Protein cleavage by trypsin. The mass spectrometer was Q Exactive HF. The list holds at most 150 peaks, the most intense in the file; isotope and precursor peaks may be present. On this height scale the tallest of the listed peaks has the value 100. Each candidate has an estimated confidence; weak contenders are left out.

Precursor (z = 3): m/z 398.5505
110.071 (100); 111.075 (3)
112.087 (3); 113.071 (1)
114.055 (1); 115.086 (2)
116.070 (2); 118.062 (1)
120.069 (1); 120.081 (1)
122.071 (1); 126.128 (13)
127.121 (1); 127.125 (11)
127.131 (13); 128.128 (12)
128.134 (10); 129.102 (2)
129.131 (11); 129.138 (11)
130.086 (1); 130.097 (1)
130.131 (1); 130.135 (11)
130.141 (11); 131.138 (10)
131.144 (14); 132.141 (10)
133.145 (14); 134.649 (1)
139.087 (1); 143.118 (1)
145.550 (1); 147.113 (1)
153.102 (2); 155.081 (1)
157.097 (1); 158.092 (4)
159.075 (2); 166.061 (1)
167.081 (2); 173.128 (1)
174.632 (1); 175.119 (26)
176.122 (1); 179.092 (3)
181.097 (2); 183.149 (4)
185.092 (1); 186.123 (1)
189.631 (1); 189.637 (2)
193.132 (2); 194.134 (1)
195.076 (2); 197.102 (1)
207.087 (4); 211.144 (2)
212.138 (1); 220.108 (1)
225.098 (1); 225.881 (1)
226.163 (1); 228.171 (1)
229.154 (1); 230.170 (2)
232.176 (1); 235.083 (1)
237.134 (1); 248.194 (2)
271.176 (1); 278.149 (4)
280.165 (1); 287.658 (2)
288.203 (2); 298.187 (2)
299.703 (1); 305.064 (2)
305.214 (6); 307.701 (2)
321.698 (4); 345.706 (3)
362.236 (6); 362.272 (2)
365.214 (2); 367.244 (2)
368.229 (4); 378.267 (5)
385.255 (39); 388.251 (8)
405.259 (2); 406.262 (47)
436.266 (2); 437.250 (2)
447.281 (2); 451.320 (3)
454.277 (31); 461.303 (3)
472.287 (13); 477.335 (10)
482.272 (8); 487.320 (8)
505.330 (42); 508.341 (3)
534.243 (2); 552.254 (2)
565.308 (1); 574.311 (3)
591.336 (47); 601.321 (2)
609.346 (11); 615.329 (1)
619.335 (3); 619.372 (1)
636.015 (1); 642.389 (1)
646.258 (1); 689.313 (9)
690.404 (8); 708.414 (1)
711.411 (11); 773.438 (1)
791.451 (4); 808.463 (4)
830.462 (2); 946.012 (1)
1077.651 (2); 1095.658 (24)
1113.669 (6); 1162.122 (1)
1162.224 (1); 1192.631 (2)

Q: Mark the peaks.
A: 110.071 -> Imm-H; 406.262 -> b1; 591.336 -> y5-H3PO4; 505.330 -> b2; 385.255 -> y3; 454.277 -> y4-H3PO4; 175.119 -> y1; 133.145 -> reporter ion; 131.144 -> reporter ion; 127.131 -> reporter ion; 126.128 -> reporter ion; 128.128 -> reporter ion; 130.135 -> reporter ion; 129.138 -> reporter ion; 711.411 -> b4-H3PO4; 129.131 -> reporter ion; 130.141 -> reporter ion; 127.125 -> reporter ion; 477.335 -> a2; 128.134 -> reporter ion; 131.138 -> reporter ion; 132.141 -> reporter ion; 689.313 -> y5; 690.404 -> y6-H3PO4; 487.320 -> b2-H2O; 305.214 -> cleaved tag; 378.267 -> a1; 183.149 -> internal PI-CO; 321.698 -> b3²⁺; 158.092 -> y1-NH3; 368.229 -> y3-NH3; 808.463 -> b5-H3PO4; 345.706 -> y6-H3PO4²⁺; 112.087 -> Imm-R-NH3; 111.075 -> Imm-H+i; 211.144 -> internal PI; 288.203 -> y2; 534.243 -> y4-H2O; 305.064 -> internal HS[+79.9663]; 552.254 -> y4; 367.244 -> y3-H2O; 193.132 -> y3²⁺; 237.134 -> internal VH; 271.176 -> y2-NH3; 130.131 -> reporter ion; 127.121 -> reporter ion; 176.122 -> y1+i; 642.389 -> b3

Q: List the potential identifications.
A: [+304.2071]-TVHS[+79.9663]PIR [very high]

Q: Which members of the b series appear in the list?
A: b1, b2 and b3.

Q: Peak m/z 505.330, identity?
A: Ion b2 is the peak at m/z 505.330: the first 2 residues (TV), charge 1+.

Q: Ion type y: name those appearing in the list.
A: y1, y2, y3, y4 and y5.

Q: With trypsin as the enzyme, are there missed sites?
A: Missed sites: 0.